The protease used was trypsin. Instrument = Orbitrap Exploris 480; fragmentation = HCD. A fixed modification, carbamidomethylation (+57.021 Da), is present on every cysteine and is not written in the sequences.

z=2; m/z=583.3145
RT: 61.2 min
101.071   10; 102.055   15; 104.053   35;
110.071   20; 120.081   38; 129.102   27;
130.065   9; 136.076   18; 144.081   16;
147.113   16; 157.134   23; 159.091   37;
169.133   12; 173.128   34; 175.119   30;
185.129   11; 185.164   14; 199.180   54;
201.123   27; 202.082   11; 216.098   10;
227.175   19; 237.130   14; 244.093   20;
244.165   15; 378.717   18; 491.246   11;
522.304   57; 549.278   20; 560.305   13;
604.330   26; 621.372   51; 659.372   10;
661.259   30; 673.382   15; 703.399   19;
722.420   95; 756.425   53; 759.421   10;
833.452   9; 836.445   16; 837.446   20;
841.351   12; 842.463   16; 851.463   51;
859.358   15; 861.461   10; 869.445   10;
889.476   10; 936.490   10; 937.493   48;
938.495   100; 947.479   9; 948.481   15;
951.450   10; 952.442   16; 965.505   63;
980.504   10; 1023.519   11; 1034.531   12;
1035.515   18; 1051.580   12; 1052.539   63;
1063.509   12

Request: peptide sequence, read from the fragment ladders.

The 2+ precursor ion, m/z 583.3145, has neutral mass 1164.614 Da.

Start at 19.018 (water plus a proton) and follow the y series from the C-terminus:
y1 175.119: +156.101 = R
y? 522.304: +347.185 = a gap, not read here
y? 621.372: +99.068 = V
y? 722.420: +101.048 = T
y? 851.463: +129.043 = E
y? 965.505: +114.042 = N
y? 1052.539: +87.034 = S
The gap from the last y ion to the whole peptide (MH+) is 113.08, which corresponds to L/I

Sequence with mass gaps: LSNETV<347.185>R. Leu and Ile weigh the same, so both are written L.

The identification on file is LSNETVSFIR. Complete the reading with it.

347.185 = SFI (calculated 347.185)
Calculated mass 1164.614 Da; observed 1164.614 Da.

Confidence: firm
Peak labels: y1 (175.119), y4 (522.304), y5 (621.372), y6 (722.420), y7 (851.463), y8 (965.505), y9 (1052.539), b2 (201.123), y7-H2O (833.452), y8-NH3 (948.481), y9-H2O (1034.531), y9-NH3 (1035.515), a2 (173.128), immonium E (102.055), immonium F (120.081)
Probable co-eluting peptide: MREEDPTWVIEQSK (3+), giving y1 (147.113), y4 (491.246), y5 (604.330), b5 (661.259), y6 (703.399), b7 (859.358), y7 (889.476)